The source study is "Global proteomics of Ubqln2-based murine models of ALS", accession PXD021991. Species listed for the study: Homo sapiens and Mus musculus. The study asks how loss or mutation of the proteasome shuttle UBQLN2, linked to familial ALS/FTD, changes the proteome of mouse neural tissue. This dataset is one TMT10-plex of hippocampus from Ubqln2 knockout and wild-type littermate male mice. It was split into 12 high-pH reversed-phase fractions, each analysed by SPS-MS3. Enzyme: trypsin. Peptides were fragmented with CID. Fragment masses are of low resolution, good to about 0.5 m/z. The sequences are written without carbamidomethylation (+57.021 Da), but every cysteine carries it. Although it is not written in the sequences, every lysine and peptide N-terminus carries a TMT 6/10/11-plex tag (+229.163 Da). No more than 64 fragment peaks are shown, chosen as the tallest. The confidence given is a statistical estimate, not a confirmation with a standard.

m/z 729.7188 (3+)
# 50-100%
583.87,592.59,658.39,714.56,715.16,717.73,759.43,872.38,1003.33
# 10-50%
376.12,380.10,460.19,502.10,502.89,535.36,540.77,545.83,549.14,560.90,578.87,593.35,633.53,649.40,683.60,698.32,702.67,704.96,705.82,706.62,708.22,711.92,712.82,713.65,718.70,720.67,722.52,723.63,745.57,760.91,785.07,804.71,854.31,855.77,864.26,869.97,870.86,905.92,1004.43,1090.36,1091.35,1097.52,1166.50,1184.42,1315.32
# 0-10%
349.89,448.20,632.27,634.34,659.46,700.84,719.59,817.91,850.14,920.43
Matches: {"FHALSSPQSPFPTTPTSR": "99%"}
Chemical formula: C96[13C]4H152N25[15N]O29
Precursor mass error: +1.0 ppm
Bond coverage: 7 of 17
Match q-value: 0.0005
Protein: Signal-induced proliferation-associated 1-like protein 1 (Sipa1l1, Q8C0T5)
Protein positions: 1539-1556
Order not shown by the fragments: H2-L4, P7-Q8, P10-F11, P12-T14, P15-R18
Annotation:
460.19: y4
759.43: y7
380.10: y7^2
1003.33: y9
502.10: y9^2
1090.36: y10
545.83: y10^2
658.39: y12^2
745.57: y14^2
905.92: y17^2
698.32: b4
349.89: b4^2
872.38: b6
1097.52: b8
549.14: b8^2
1184.42: b9
592.59: b9^2
715.16: b11^2
864.26: b14^2
854.31: b6-H2O
1166.50: b9-H2O
583.87: b9-H2O^2
632.27: b10-H2O^2
705.82: b11-H2O^2
1004.43: y9 isotope
1091.35: y10 isotope